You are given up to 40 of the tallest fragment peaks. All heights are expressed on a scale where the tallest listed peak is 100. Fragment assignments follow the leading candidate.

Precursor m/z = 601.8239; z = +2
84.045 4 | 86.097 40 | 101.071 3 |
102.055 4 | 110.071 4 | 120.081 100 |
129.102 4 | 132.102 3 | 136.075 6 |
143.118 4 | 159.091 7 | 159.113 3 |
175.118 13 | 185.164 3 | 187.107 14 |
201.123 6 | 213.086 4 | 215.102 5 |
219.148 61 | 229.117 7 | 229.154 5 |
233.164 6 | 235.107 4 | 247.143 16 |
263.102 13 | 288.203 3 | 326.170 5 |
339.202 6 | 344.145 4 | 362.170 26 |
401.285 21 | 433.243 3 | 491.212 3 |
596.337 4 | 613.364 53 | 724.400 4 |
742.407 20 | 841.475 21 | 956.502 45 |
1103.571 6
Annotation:
ion	m/z
E-H2O immonium	84.045
L/I immonium	86.097
E immonium	102.055
F immonium	120.081
y1	175.118
internal-DV-CO	187.107
internal-VE-CO	201.123
internal-PD	213.086
internal-DV	215.102
a2	219.148
internal-VE	229.117
internal-FD-CO	235.107
b2	247.143
internal-FD	263.102
y2	288.203
internal-VEP	326.170
internal-DVE	344.145
b3	362.170
y3	401.285
internal-FDVE	491.212
y5-NH3	596.337
y5	613.364
y6-H2O	724.400
y6	742.407
y7	841.475
y8	956.502
y9	1103.571
Putative peptide: VFDVEPDLIR
Match confidence: firm
Chemical formula: C55H87N13O17
Calculated mass: 1201.6343 Da
Matched intensity: 90%
Source protein: Uncharacterized protein LOC619255 precursor (cndp1, A0A8M1P6T9)
Location: 419-428
Protein's organism: Danio rerio

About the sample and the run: The sample was prepared from Danio rerio. Experimental condition: material: whole larvae; time: 6 days post fertilization. enzyme=trypsin. The instrument used was Q Exactive.